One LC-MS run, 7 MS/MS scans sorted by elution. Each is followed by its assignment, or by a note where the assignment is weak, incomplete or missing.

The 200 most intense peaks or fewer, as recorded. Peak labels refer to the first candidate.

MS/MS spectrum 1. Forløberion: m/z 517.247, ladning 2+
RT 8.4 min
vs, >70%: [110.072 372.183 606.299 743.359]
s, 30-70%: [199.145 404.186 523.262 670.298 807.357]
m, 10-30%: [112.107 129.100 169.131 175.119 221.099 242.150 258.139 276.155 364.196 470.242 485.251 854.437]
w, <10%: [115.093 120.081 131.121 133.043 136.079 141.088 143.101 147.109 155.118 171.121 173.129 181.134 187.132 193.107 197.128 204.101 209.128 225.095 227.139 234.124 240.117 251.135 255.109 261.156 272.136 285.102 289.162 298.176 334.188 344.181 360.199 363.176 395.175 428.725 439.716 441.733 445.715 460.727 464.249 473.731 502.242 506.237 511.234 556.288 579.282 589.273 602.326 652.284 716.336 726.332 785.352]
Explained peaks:
  175.119 y1
  289.162 y2
  360.199 y3
  523.262 y4
  670.298 y5
  807.357 y6
  404.186 y6^2
  460.727 y7^2
  227.139 b2
  364.196 b3
  511.234 b4
  272.136 y2-NH3
  506.237 y4-NH3
  606.299 y5-CH4SO
  743.359 y6-CH4SO
  372.183 y6-CH4SO^2
  428.725 y7-CH4SO^2
  209.128 b2-H2O
  199.145 a2
  485.251 prec-CH4SO^2
  285.102 int(HM[Oxidation])
  110.072 imm. H
Top candidate: [Delta:H(2)C(2)]-SLHM[Oxidation]YANR
Est. probability: 85%
From protein: Apolipoprotein B-100 (APOB, P04114); Position in protein: 1203-1210; Organism: Homo sapiens; Neutral mass: 1032.479 Da

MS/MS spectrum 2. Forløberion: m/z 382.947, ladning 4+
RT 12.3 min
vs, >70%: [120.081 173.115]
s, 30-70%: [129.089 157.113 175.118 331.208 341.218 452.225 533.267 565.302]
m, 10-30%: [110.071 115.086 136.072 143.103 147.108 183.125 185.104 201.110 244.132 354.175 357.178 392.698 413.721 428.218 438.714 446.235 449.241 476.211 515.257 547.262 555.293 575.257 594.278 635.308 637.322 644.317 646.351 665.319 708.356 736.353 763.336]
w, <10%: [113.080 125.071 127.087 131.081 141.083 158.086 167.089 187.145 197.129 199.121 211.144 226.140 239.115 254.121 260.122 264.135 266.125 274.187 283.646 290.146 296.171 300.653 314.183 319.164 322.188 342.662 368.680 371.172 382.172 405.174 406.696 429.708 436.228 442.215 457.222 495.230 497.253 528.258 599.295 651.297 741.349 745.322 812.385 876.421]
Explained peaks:
  175.118 y1
  274.187 y2
  331.208 y3
  446.235 y4
  533.267 y5
  646.351 y6
  644.317 y10^2
  599.295 b5
  736.353 b6
  368.680 b6^2
  442.215 b7^2
  452.225 b12^3
  314.183 y3-NH3
  515.257 y5-H2O
  635.308 y10-H2O^2
  125.071 b2-H2O
  115.086 a2
  708.356 a6
  457.222 int(VYH[Carbamidomethyl])
  528.258 int(AVYH[Carbamidomethyl])
  594.278 int(VYH[Carbamidomethyl]H)
  110.071 imm. H
  120.081 imm. F
Top candidate: AAVYH[Carbamidomethyl]HFISDGVR
Est. probability: 35%
Close rivals: [Carbamidomethyl]-AAVYHHFISDGVR [30%]; AAVYHH[Carbamidomethyl]FISDGVR [5%]
The site of the modification is ambiguous.
Neutral mass: 1527.759 Da

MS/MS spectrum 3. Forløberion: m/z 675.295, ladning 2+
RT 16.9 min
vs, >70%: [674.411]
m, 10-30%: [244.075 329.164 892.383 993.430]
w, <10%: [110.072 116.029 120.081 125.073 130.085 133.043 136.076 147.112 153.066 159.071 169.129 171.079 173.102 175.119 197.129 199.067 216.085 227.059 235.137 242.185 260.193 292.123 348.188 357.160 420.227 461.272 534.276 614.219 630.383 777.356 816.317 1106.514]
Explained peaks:
  147.112 y1
  260.193 y2
  420.227 y3
  534.276 y4
  777.356 y6
  892.383 y7
  993.430 y8
  1106.514 y9
  244.075 b2
  357.160 b3
  816.317 b7
  130.085 y1-NH3
  242.185 y2-H2O
  329.164 a3
  133.043 imm. C(cam)
Top candidate: [Delta:H(2)C(2)]-C[Carbamidomethyl]GLTDNENC[Carbamidomethyl]LK
Est. probability: 90%
From protein: Mucin-5B (MUC5B, Q9HC84); Position in protein: 469-479; Organism: Homo sapiens; Neutral mass: 1348.575 Da

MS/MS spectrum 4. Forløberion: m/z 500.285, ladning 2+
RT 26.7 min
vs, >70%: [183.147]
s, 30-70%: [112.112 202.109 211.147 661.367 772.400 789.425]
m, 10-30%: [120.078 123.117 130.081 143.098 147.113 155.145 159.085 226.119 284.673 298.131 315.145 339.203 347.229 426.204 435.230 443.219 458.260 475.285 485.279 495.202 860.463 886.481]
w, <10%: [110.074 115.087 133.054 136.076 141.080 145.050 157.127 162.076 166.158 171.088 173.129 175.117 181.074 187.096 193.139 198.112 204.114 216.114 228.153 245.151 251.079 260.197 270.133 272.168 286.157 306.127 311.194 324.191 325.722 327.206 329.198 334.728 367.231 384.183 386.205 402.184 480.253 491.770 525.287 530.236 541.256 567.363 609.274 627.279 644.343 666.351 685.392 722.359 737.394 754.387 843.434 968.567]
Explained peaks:
  147.113 y1
  260.197 y2
  347.229 y3
  475.285 y4
  661.367 y5
  789.425 y6
  860.463 y7
  211.147 b2
  339.203 b3
  525.287 b4
  458.260 y4-NH3
  644.343 y5-NH3
  772.400 y6-NH3
  843.434 y7-NH3
  722.359 b6-H2O
  112.112 a1
  183.147 a2
  491.770 prec-NH3^2
  315.145 int(QW)
  530.236 int(QWQS)
Top candidate: [Delta:H(2)C(2)]-IAQWQSLK
Est. probability: 85%
From protein: Pregnancy zone protein (PZP, P20742); Position in protein: 174-181; Organism: Homo sapiens; Neutral mass: 998.555 Da

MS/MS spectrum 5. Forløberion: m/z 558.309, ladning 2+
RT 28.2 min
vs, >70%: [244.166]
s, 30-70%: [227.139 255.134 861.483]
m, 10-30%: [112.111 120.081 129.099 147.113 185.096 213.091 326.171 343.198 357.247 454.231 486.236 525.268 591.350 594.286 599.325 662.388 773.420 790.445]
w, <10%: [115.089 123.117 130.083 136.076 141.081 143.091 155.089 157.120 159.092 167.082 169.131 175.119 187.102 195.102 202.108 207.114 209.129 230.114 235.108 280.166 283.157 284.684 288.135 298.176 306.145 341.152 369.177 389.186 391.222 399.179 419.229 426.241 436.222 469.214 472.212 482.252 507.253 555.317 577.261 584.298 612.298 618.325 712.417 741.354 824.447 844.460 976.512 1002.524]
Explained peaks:
  147.113 y1
  244.166 y2
  357.247 y3
  591.350 y5
  662.388 y6
  790.445 y7
  861.483 y8
  976.512 y9
  255.134 b2
  326.171 b3
  454.231 b4
  525.268 b5
  612.298 b6
  773.420 y7-NH3
  844.460 y8-NH3
  436.222 b4-H2O
  507.253 b5-H2O
  594.286 b6-H2O
  741.354 b7-H2O
  112.111 a1
  227.139 a2
  298.176 a3
  207.114 int(SF-CO)
  235.108 int(SF)
  288.135 int(ASF-H2O)
  306.145 int(ASF)
  419.229 int(ASFL)
  120.081 imm. F
Top candidate: [Delta:H(2)C(2)]-LDAQASFLPK
Est. probability: 90%
From protein: Inter-alpha-trypsin inhibitor heavy chain H1 (ITIH1, P19827); Position in protein: 205-214; Organism: Homo sapiens; Neutral mass: 1114.603 Da

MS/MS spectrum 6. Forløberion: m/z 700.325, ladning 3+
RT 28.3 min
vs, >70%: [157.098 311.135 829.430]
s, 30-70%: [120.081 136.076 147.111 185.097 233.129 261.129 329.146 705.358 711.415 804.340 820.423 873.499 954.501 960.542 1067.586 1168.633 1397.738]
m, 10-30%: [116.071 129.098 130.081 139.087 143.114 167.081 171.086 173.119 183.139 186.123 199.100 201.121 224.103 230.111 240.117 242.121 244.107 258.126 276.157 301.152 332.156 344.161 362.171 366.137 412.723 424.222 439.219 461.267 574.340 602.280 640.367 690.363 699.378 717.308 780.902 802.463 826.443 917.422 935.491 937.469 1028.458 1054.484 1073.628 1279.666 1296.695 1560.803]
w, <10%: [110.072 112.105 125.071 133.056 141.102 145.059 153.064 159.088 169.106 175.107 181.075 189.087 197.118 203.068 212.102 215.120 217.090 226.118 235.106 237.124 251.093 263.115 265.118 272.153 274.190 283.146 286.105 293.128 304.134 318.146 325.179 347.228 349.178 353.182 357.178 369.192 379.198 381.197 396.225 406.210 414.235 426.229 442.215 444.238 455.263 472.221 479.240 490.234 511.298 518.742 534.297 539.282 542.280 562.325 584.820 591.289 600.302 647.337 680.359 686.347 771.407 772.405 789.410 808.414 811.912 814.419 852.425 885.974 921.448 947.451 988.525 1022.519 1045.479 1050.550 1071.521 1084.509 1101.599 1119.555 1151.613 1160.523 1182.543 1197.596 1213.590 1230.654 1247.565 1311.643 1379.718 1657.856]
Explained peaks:
  147.111 y1
  276.157 y2
  439.219 y3
  602.280 y4
  717.308 y5
  804.340 y6
  917.422 y7
  1045.479 y8
  705.358 b5
  353.182 b5^2
  852.425 b6
  1054.484 b8
  1182.543 b9
  293.128 y4-NH3^2
  1028.458 y8-NH3
  332.156 b2-NH3
  921.448 b7-H2O
  518.742 b8-H2O^2
  120.081 imm. F
  136.076 imm. Y
Top candidate: YK[Carbamidomethyl]LQDFSDQLSDYYEK
Est. probability: 50%
Close rivals: [Carbamidomethyl]-YKLQDFSDQLSDYYEK [15%]
The site of the modification is ambiguous.
Neutral mass: 2097.953 Da

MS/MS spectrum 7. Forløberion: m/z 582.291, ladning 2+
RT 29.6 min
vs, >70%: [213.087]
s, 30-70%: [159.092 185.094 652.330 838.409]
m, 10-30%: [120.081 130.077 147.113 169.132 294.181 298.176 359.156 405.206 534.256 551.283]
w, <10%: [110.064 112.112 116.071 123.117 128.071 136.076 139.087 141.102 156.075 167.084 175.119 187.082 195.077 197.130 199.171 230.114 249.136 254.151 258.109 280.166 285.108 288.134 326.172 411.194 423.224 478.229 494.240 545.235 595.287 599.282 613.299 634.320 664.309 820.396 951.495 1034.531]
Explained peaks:
  147.113 y1
  294.181 y2
  423.224 y3
  551.283 y4
  652.330 y5
  838.409 y6
  951.495 y7
  213.087 b2
  326.172 b3
  613.299 b5
  534.256 y4-NH3
  634.320 y5-H2O
  820.396 y6-H2O
  411.194 y6-NH3^2
  195.077 b2-H2O
  494.240 b4-H2O
  595.287 b5-H2O
  128.071 a1
  185.094 a2
  298.176 a3
  230.114 int(TQ)
  258.109 int(QE)
  288.134 int(WT)
  359.156 int(TQE)
  545.235 int(WTQE)
  120.081 imm. F
  159.092 imm. W
Top candidate: [Delta:H(2)C(2)]-EGLWTQEFK
Est. probability: 80%
Neutral mass: 1162.567 Da

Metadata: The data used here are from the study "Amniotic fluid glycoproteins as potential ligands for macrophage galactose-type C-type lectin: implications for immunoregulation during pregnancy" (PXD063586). Material from Homo sapiens was analysed. The study tests whether human amniotic fluid glycoproteins bind the macrophage galactose-type C-type lectin (MGL, CLEC10A), a possible immunoregulatory route during pregnancy. Amniotic fluid proteins were isolated by MGL pull-down and by the GalNAc-binding lectins WFL and VVL, and identified by LC-MS/MS. MGL-isolated proteins were also separated by gel into fractions. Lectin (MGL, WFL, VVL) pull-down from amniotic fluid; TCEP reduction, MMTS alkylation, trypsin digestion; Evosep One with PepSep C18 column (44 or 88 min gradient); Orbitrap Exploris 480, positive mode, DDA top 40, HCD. Digested with trypsin. The mass spectrometer was Orbitrap Exploris 480.